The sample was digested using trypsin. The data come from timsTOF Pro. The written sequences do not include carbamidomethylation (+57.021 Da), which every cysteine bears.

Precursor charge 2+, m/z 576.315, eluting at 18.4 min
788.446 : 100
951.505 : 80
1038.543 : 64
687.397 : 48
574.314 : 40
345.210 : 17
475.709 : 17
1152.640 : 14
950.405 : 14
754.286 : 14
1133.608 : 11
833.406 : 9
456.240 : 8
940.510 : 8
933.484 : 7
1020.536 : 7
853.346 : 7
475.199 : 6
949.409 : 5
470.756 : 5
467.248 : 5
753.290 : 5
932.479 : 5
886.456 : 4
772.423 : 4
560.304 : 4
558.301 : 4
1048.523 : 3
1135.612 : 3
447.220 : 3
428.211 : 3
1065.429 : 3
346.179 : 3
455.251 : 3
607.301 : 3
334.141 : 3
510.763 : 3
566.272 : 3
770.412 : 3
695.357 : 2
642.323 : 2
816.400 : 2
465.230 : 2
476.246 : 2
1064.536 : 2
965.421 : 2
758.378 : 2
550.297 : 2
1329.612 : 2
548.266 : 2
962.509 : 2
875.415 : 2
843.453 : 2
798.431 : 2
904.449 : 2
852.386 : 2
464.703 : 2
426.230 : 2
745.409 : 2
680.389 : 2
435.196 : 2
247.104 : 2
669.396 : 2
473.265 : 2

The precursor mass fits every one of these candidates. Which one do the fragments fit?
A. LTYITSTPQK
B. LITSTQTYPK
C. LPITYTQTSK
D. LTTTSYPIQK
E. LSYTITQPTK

E (LSYTITQPTK). b and y ions matched: 3 for A, 2 for B, 1 for C, 1 for D and 8 for E.

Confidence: 99%
What each peak is: 345.210: y3 | 428.211: internal TQPT | 447.220: b4-H2O | 456.240: y4-NH3 | 465.230: b4 | 467.248: y8-H2O 2+ | 473.265: y4 | 510.763: y9-H2O 2+ | 560.304: b5-H2O | 574.314: y5 | 687.397: y6 | 788.446: y7 | 886.456: b8-H2O | 951.505: y8 | 1020.536: y9-H2O | 1038.543: y9